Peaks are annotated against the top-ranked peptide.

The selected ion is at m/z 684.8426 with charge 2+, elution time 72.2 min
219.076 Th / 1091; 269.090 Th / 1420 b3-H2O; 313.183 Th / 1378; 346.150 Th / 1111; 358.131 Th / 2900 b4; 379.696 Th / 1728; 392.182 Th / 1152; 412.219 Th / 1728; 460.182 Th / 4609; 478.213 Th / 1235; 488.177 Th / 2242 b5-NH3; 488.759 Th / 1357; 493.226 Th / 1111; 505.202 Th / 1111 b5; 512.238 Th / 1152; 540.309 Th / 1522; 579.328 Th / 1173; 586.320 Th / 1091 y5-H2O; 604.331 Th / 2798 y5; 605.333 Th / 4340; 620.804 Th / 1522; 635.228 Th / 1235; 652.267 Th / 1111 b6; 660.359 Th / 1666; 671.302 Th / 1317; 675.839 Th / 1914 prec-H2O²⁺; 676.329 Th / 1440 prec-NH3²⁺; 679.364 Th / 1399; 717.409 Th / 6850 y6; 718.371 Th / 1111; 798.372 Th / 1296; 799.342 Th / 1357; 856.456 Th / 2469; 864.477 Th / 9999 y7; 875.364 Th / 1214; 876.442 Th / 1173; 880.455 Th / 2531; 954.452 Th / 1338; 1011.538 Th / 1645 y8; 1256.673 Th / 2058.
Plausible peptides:
1. DGNAFFITLNEK: 0.90
Elemental formula: C62H93N15O20
Calculated mass: 1367.6721 Da
Matched intensity: 43%
Backbone bonds with an ion: 4 of 11
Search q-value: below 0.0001
Source protein: Peptidase family M1 (SAMN05444388_110119, A0A1M5SSK7)
Location: 108-119
Protein's organism: Flavobacterium johnsoniae
Precursor neutral mass: 1367.671 Da
Stretches of unproven order: D1-A4, T8-K12

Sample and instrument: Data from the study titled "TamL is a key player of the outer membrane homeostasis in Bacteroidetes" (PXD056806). This one is from Flavobacterium johnsoniae. Sample details: medium: CYE medium. Protein cleavage by trypsin. Instrument of acquisition: timsTOF Pro.